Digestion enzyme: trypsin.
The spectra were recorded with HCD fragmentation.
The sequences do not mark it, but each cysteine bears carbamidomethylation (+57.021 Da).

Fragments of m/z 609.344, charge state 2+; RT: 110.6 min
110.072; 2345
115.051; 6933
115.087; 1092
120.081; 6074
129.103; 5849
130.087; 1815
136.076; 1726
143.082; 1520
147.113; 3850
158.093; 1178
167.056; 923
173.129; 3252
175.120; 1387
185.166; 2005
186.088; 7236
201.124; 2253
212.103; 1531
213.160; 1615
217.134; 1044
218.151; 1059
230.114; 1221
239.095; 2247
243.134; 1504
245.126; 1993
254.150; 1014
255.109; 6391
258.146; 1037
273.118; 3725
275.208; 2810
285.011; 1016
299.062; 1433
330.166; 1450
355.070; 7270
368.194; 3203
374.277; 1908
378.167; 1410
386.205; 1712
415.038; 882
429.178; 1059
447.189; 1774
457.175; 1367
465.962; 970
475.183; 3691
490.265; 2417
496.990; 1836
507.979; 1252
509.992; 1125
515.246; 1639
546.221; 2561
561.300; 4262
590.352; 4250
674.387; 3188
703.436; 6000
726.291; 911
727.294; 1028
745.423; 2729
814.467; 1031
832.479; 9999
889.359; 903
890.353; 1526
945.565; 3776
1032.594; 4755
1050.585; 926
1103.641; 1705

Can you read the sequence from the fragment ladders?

With m/z 609.344 and charge 2+, the precursor has a neutral mass of 1216.673 Da.

y series, reading in from the C-terminus, initial value water plus a proton (19.018):
y1 147.113: +128.095 = K
y2 275.208: +128.095 = K
y3 374.277: +99.069 = V
y5 590.352: +216.075 = perhaps D + T, or E + S (order unknown)
y6 703.436: +113.084 = L/I
y7 832.479: +129.043 = E
y8 945.565: +113.086 = L/I
y9 1032.594: +87.029 = S
y10 1103.641: +71.047 = A
The gap from the last y ion to the whole peptide (MH+) is 114.04, which corresponds to perhaps N, or G + G

The b ladder begins at 1.007 (a proton) and is read from the N-terminus:
b 115.051: +114.044 = perhaps N, or G + G
b 186.088: +71.037 = A
b 273.118: +87.030 = S
b 386.205: +113.087 = L/I
b 515.246: +129.041 = E

So far the sequence reads <gap 114.044>ASLEL<gap 216.075>VKK, with masses in place of the unread parts. Read L as L or I.

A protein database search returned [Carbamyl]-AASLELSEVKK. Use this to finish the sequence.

- [Carbamyl]-A: calculated 114.043, observed 114.044
- SE: calculated 216.075, observed 216.075
Total: 1216.666 Da calculated, 1216.673 Da from the precursor.

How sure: confident
Annotation: 147.11 y1; 275.21 y2; 374.28 y3; 590.35 y5; 703.44 y6; 832.48 y7; 945.57 y8; 1032.59 y9; 1103.64 y10; 115.05 b1; 186.09 b2; 273.12 b3; 386.21 b4; 515.25 b5; 129.10 y1-H2O; 130.09 y1-NH3; 814.47 y7-H2O; 255.11 b3-H2O; 368.19 b4-H2O; 158.09 a2; 245.13 a3; 173.13 internal SL-CO; 201.12 internal SL; 243.13 internal LE; 330.17 internal SLE